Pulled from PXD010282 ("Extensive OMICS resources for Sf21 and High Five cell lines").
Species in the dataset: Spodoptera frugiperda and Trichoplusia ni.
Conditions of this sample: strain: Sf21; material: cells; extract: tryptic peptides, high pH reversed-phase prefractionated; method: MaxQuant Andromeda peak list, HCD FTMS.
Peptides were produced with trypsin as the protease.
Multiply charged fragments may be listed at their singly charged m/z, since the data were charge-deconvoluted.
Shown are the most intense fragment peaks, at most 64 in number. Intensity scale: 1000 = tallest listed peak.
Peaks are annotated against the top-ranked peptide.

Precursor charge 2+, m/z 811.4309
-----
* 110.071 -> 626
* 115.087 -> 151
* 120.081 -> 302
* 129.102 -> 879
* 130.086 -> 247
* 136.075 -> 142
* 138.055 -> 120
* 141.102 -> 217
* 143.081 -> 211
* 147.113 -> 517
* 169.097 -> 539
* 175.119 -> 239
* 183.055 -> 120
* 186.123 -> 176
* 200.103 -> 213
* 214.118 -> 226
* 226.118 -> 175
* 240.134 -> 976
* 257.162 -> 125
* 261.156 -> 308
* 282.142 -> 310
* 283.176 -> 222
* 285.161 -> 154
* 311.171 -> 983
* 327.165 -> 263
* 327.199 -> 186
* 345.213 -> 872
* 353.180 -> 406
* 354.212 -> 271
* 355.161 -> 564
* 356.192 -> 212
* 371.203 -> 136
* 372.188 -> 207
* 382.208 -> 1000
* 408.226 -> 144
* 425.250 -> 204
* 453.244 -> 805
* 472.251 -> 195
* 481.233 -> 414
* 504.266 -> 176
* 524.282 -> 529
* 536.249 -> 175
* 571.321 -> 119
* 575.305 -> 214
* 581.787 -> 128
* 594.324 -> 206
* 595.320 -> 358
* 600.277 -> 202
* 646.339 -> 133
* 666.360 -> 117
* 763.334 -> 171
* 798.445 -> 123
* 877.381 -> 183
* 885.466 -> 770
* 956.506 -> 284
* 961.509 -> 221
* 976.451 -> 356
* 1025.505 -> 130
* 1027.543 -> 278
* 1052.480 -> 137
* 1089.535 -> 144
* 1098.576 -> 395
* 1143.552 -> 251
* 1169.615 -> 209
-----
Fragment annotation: b5 382.208, b4 311.171, int AAP 240.134, y1-H2O 129.102, b6 453.244, y9 885.466, b7 524.282, y1 147.113, y12 1098.576, b8 595.320, y10 956.506, y11 1027.543, a5 354.212, y1-NH3 130.086, b3 214.118, a4 283.176, y5 575.305, b2 143.081, y13 1169.615, a6 425.250, a3 186.123, y4 504.266, a2 115.087, y6 646.339, b9 666.360
Likeliest peptide: AAAPAAAAAAPAAAAVEEK
Estimated confidence: high, 99%
PTMs: none | Chemical formula: C70H116N20O24 | Calculated mass: 1620.8471 Da | Intensity explained: 51% | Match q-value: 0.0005 | From protein: 60S acidic ribosomal protein P0 (LOC118262435, Q8WQJ2) | Residues: 278-296 | Organism: Spodoptera frugiperda | Precursor neutral mass: 1620.847 Da | Peptide ends: one end was not made by the enzyme | Residues whose order the peaks leave open: P11-A13, V16-E18